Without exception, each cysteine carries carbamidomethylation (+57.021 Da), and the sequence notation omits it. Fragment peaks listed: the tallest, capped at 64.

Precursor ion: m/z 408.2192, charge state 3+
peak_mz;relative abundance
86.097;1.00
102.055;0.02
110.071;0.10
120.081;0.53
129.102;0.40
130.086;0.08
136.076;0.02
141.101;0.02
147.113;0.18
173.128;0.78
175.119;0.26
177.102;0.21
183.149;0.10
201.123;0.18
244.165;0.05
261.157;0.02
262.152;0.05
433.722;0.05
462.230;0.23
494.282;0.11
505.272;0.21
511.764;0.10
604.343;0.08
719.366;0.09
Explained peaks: 175.119 = y1 +R | 505.272 = y4 +SKD | 604.343 = y5 +V | 719.366 = y6 +D | 433.722 = y7^2 +F | 462.230 = y8^2 +G | 511.764 = y9^2 +V | 201.123 = b2 +SL | 173.128 = a2 | 86.097 = Imm-L/I | 120.081 = Imm-F
Candidates:
1) SLVGFDVSKDR, near certain, 99%
Mods: none
Calculated monoisotopic mass: 1221.6354 Da
Mass error: +0.3 ppm
Bond coverage: 7 of 10
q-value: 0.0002
Organism: Pseudomonas putida

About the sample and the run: This sample is of Pseudomonas putida KT2440 origin. Peptides were produced with trypsin as the protease. Mass spectrometer used: LTQ Orbitrap XL.